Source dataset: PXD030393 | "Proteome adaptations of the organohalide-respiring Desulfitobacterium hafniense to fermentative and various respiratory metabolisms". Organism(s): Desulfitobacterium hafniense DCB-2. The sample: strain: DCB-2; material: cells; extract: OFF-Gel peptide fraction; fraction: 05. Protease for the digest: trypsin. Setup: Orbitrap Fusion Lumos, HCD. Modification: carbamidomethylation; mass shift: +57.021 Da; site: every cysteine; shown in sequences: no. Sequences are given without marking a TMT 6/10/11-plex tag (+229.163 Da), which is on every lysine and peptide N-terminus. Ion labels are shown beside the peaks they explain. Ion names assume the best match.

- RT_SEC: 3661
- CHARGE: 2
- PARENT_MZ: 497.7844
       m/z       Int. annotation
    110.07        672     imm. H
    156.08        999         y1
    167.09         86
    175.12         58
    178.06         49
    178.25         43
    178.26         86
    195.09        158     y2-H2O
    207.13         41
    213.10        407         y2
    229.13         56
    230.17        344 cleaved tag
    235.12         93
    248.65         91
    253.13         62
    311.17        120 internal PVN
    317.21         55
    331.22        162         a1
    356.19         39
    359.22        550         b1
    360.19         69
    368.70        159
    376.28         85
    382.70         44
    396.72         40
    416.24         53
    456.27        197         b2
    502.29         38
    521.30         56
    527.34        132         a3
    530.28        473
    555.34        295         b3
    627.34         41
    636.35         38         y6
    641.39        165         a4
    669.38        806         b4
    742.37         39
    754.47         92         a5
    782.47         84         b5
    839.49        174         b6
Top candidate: EPVNIGH [98%]
Mods: only the fixed ones
Molecular formula: C41[13C]4H72N11[15N]O13
Calculated monoisotopic mass: 993.5446 Da
Matched intensity: 74%
Protein: Malate dehydrogenase (Dhaf_4412, B8FVL5)
Location: 259-265
Measured neutral mass: 993.554 Da
Termini: one end was not made by the enzyme